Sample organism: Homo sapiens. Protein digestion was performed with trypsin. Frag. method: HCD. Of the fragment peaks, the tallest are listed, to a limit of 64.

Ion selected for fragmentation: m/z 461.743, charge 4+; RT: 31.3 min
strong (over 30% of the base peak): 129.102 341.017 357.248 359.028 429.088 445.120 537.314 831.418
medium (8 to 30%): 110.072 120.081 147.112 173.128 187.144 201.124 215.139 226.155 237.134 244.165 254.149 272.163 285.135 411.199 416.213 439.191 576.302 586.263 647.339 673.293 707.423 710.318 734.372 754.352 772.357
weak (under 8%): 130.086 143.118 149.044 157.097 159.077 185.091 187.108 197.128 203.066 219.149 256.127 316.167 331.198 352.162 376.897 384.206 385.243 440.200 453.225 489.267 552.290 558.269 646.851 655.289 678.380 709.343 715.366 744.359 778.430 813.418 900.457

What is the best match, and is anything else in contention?
ISDVHFSVKPSASASSPK - 0.99

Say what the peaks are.
110.072  imm H
120.081  imm F
129.102  y1-H2O
130.086  y1-NH3
147.112  y1
157.097  y3-H2O^2
173.128  a2
201.124  b2
226.155  y2-H2O
244.165  y2
256.127  int. PSA
331.198  y3
352.162  int. DVH
384.206  int. VHF
416.213  y9^2
439.191  int. SDVH
489.267  y5
576.302  y6
646.851  y13^2
647.339  y7
715.366  y14^2
734.372  y8
813.418  y9-H2O
831.418  y9

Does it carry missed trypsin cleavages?
No, none.

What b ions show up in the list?
b2.